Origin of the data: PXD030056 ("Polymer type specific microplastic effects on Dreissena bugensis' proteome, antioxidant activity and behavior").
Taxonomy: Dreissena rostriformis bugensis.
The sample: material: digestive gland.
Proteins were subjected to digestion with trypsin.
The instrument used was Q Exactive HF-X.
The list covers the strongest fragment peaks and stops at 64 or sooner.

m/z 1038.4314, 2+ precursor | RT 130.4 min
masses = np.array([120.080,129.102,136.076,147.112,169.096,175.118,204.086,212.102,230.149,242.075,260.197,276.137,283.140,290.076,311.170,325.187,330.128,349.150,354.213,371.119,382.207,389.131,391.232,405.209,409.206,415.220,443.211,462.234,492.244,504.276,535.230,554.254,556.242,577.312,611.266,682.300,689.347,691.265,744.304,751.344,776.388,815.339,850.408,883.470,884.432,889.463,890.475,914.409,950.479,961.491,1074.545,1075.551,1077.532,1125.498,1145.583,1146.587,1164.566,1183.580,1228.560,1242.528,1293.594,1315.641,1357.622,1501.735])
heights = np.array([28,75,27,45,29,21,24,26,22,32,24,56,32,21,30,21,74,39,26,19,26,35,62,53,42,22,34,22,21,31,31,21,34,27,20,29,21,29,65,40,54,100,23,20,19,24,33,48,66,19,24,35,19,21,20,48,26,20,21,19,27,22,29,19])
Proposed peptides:
- GSDEC(+57.02)GIESNIVAGMM(+15.99)KFD - 85%
Calculated monoisotopic mass: 2074.8646 Da
Error: -7.9 ppm
Matched intensity: 28%
Bond coverage: 8 of 18
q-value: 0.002
Matched peaks:
409.206 y3
556.242 y4
744.304 y6
815.339 y7
914.409 y8
1228.560 y11
1357.622 y12
389.131 b4
492.244 y4-64
751.344 y7-64
850.408 y8-64
1077.532 y10-64
1164.566 y11-64
242.075 b3-18
371.119 b4-18
120.080 Imm-F